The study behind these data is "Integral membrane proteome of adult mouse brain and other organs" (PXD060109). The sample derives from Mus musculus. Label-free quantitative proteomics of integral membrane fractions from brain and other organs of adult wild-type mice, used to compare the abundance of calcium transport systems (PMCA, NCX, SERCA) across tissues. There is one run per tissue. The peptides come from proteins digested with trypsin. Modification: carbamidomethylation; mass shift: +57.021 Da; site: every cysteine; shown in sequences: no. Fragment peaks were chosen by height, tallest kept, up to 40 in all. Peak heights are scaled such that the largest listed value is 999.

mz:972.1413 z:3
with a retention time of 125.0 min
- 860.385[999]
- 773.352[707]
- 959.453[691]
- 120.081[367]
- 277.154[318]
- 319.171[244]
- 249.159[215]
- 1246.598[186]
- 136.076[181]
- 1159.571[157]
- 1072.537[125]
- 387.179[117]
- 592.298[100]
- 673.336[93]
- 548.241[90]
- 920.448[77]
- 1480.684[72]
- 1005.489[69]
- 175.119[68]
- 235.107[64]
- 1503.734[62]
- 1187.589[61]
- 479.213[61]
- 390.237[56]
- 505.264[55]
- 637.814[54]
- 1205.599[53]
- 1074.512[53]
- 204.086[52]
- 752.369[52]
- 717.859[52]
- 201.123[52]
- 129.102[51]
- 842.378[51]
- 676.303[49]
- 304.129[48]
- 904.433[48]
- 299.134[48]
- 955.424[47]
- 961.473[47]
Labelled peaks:
- y_1 +R, 175.119
- y_3 +GS, 319.171
- y_6 +GGD, 548.241
- y_7 +Q, 676.303
- y_8 +P, 773.352
- y_8(2+), 387.179
- y_9 +S, 860.385
- y_10 +V, 959.453
- y_11 +L, 1072.537
- y_12 +S, 1159.571
- y_13 +S, 1246.598
- y_15 +SF, 1480.684
- b_2 +IY, 277.154
- b_3 +I, 390.237
- b_4 +D, 505.264
- b_5 +S, 592.298
- b_8 +PTN, 904.433
- b_9 +T, 1005.489
- b_11 +SI, 1205.599
- y_9-18, 842.378
- b_10-18, 1074.512
- b_11-18, 1187.589
- b_15-18, 1503.734
- a_2, 249.159
- internal SI, 201.123
- internal SF, 235.107
- internal YIDS, 479.213
- imm(F), 120.081
- imm(Y), 136.076
Likeliest peptide: IYIDSPTNTSISAASFSSLVSPQGGDGSR
Reliability: 99%
Mods: none
Molecular formula: C124H196N34O47
Mass error: +1.0 ppm
Matched intensity: 90%
Bond coverage: 18 of 28
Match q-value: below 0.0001
Neutral mass: 2913.402 Da
Residues the ladder does not order: I1-Y2, P6-N8, S10-I11, S12-A14, S15-F16, G24-D26, G27-S28